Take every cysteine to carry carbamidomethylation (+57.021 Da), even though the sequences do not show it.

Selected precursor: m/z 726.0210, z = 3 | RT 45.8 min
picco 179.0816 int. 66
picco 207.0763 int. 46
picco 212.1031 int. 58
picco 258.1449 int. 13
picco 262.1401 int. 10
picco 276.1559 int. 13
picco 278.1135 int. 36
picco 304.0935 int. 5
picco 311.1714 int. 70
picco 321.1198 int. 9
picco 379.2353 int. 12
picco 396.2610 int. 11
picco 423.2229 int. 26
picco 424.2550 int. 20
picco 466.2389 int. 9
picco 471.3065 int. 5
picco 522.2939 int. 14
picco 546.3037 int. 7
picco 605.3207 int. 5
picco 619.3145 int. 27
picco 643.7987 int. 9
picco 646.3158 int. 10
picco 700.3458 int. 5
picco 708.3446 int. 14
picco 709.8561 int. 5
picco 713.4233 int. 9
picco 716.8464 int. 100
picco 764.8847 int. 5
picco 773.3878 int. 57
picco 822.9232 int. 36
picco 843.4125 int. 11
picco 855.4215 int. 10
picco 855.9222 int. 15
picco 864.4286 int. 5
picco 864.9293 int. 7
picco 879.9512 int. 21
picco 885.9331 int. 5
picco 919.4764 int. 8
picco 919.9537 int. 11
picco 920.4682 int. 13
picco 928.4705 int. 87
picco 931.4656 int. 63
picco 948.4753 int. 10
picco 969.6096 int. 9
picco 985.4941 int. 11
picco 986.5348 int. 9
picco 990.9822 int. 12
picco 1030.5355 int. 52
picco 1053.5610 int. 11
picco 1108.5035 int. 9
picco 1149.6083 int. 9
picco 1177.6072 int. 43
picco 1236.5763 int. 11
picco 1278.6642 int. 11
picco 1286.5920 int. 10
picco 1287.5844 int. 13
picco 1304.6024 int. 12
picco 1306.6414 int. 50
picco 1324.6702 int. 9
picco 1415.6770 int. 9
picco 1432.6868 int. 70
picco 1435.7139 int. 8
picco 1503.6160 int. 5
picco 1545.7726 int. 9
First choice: [Carbamyl]-YNPNVLPVQCTGKRDEDK 99%
Molecular formula: C91H146N28O32S; Error: +1.5 ppm; Matched intensity: 55%; Backbone bonds with an ion: 10 of 17; From protein: Sodium/potassium-transporting ATPase subunit beta-1 (ATP1B1, P05026); Observed mass: 2175.041 Da; Order taken from the database: P7-V8, T11-E16, D17-K18
Assignments: {"262.14": "y2", "948.48": "y8", "1108.50": "y9", "1236.58": "y10", "1432.69": "y12", "716.85": "y12++", "1545.77": "y13", "773.39": "y13++", "822.92": "y14++", "879.95": "y15++", "928.47": "y16++", "619.31": "y16+++", "985.49": "y17++", "207.08": "b1", "321.12": "b2", "919.95": "y16-NH3++", "304.09": "b2-NH3", "179.08": "a1", "212.10": "int(NP)", "311.17": "int(PNV)", "424.26": "int(PNVL)"}

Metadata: Derived from Homo sapiens. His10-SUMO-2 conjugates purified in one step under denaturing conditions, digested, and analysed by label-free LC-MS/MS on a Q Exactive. The sample: strain: U2OS; treatment: hydroxyurea; time: 2 h; extract: His10-SUMO-2 conjugate purification (denaturing). Proteins were subjected to digestion with trypsin. Frag. method: HCD.